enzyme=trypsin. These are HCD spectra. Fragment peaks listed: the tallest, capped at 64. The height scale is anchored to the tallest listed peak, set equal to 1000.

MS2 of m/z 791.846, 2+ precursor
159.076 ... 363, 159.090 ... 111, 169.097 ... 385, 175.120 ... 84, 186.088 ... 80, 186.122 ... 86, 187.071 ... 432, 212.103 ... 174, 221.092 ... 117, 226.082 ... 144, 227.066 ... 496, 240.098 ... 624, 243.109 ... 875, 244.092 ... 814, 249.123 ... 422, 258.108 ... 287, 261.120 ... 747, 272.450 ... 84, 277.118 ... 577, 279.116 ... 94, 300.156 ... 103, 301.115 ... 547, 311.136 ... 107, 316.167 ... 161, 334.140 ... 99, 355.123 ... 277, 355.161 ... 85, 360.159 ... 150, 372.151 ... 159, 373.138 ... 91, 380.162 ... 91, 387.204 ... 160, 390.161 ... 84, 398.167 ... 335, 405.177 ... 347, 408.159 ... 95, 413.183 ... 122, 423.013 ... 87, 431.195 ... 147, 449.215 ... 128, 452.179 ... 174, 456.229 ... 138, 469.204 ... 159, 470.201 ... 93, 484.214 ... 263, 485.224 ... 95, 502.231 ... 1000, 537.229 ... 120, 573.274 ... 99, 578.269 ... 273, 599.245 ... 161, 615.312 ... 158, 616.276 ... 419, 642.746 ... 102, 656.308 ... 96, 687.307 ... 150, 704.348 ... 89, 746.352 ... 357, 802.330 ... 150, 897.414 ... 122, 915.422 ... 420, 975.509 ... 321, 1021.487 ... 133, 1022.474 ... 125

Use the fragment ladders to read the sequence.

The 2+ precursor at m/z 791.846 corresponds to a neutral mass of 1581.677 Da.

With water plus a proton (19.018) as the starting point, the y ladder from the C-terminus reads:
y2 261.120: +242.102 = a gap consistent with N + Q
y3 390.161: +129.041 = E
y4 537.229: +147.068 = F
Difference between MH+ and the last y ion: 1045.46 = a gap (residues unknown)

Reading the b ions from the N-terminus, with a proton (1.007) as the start:
b? 187.071: +186.064 = a gap consistent with W, or A + D, or E + G
b? 301.115: +114.044 = N
b? 398.167: +97.052 = P
b? 469.204: +71.037 = A
b? 616.276: +147.072 = F
b? 687.307: +71.031 = A
b? 802.330: +115.023 = D
b? 915.422: +113.092 = L/I

From b 915.422, y 537.229 and the neutral mass: 131.04 = M

So far the sequence reads <gap 186.064>NPAFADLMFE<gap 242.102>, with masses in place of the unread parts. Each L may be isoleucine.

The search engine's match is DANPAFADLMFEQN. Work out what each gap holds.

Gap 186.064 -> DA (186.064)
Gap 242.102 -> QN (242.102)
Total: 1581.677 Da calculated, 1581.677 Da from the precursor.

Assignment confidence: confident, 99%
Matched peaks: [(159.076, "a2"), (187.071, "b2"), (243.109, "y2-18"), (244.092, "y2-17"), (261.120, "y2"), (300.156, "int ADL"), (301.115, "b3"), (316.167, "int PAF"), (334.140, "int FAD"), (360.159, "int DLM"), (372.151, "y3-18"), (373.138, "y3-17"), (380.162, "b4-18"), (387.204, "int PAFA"), (390.161, "y3"), (398.167, "b4"), (405.177, "int FEQ"), (408.159, "int MFE"), (431.195, "int ADLM"), (452.179, "b5-17"), (469.204, "b5"), (502.231, "int PAFAD"), (537.229, "y4"), (599.245, "b6-17"), (615.312, "int PAFADL"), (616.276, "b6"), (687.307, "b7"), (802.330, "b8"), (897.414, "b9-18"), (915.422, "b9")]